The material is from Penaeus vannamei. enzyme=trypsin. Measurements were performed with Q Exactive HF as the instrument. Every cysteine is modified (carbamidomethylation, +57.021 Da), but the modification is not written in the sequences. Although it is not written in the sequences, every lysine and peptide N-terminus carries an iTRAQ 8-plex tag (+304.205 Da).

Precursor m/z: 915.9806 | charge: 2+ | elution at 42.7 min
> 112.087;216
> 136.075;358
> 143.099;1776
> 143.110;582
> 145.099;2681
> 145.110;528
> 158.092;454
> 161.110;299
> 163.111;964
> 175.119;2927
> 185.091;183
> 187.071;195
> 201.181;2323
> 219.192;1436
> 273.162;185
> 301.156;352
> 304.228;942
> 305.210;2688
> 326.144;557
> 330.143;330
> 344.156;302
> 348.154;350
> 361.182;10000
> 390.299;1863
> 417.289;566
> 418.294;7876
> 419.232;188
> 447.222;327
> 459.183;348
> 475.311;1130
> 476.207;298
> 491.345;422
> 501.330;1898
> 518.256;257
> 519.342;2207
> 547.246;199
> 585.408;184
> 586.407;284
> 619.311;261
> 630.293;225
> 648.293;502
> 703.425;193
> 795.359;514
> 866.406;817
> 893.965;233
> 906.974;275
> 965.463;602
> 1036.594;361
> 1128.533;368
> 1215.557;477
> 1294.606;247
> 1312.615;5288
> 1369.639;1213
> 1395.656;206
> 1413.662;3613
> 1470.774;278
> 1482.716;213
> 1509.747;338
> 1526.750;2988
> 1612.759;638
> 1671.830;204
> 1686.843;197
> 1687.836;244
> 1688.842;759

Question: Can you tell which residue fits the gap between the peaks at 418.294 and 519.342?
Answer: gap=101.048; residue=threonine (T); residue mass=101.048

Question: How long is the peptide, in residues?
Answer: Its length is 14 residues.

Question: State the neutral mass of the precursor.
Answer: 1829.947 Da [(m/z − 1.00728) × 2].

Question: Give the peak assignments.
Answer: {"175.119": "y1 +R", "361.182": "y3 +GE", "476.207": "y4 +D", "547.246": "y5 +A", "648.293": "y6 +T", "795.359": "y7 +F", "866.406": "y8 +A", "965.463": "y9 +V", "1128.533": "y10 +Y", "1215.557": "y11 +S", "1312.615": "y12 +P", "1413.662": "y13 +T", "418.294": "b1 +I", "519.342": "b2 +T", "703.425": "b4 +PS", "1036.594": "b7 +YVA", "1470.774": "b11", "158.092": "y1-NH3", "344.156": "y3-NH3", "459.183": "y4-NH3", "1294.606": "y12-H2O", "1395.656": "y13-H2O", "501.330": "b2-H2O", "390.299": "a1", "491.345": "a2", "906.974": "precursor-H2O²⁺", "185.091": "internal-PS", "187.071": "internal-AD", "330.143": "internal-PSY-H2O", "348.154": "internal-PSY", "447.222": "internal-PSYV", "518.256": "internal-PSYVA", "112.087": "imm R-NH3", "136.075": "imm Y", "305.210": "whole tag"}

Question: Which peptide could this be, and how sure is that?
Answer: ITPSYVAFTADGER [high]

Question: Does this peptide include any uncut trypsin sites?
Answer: No site was missed.